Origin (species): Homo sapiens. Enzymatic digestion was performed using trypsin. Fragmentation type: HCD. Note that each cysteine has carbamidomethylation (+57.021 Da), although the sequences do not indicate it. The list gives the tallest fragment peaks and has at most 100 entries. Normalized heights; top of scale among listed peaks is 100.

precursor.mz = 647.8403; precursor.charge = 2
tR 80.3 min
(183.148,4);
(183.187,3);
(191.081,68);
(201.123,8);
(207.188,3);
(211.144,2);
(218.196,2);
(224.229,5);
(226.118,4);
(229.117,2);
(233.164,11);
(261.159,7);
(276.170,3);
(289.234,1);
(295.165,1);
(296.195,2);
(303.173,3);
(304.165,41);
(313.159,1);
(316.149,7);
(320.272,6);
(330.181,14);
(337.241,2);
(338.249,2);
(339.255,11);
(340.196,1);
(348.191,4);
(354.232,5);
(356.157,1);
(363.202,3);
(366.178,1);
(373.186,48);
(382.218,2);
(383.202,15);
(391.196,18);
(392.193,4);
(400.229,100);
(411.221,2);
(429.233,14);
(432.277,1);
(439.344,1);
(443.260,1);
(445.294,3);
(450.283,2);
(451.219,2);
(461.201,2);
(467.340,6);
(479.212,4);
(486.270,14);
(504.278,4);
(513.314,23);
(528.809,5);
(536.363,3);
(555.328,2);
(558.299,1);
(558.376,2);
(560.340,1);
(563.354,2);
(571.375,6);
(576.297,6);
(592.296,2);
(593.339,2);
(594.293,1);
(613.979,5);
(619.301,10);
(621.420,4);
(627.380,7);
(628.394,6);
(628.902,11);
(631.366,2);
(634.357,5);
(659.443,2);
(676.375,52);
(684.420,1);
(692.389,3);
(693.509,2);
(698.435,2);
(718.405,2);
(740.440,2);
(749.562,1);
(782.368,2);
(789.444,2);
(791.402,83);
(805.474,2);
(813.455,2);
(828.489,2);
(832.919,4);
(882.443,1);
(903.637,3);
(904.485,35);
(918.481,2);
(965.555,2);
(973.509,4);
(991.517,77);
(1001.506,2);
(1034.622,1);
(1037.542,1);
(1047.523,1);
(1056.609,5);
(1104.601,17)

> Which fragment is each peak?
int(IP-28)	183.148
b1	191.081
int(LS)	201.123
int(IP)	211.144
int(PQ)	226.118
int(LD)	229.117
a2	276.170
y2	303.173
b2	304.165
int(SLD)	316.149
y5-17(2+)	330.181
a3	363.202
b3-18	373.186
y3-18	382.218
y3-17	383.202
b3	391.196
y3	400.229
int(LSLD)	429.233
int(SLDY)	479.212
b4-18	486.270
b4	504.278
y4	513.314
b5	619.301
y5	676.375
b6	782.368
y6	791.402
y7	904.485
y8-18	973.509
y8	991.517
y9	1104.601

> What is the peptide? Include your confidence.
(+43.01)-FLSLDYIPQR, 99%

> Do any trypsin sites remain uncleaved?
It has none.

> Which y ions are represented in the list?
y2, y3, y4, y5, y6, y7, y8 and y9.

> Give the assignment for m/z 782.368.
The ion b6 gives the peak at m/z 782.368; it corresponds to the first 6 residues (FLSLDY), charge 1+.

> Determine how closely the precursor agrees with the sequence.
That is an error of -4.4 ppm, since the calculated m/z is 647.8431.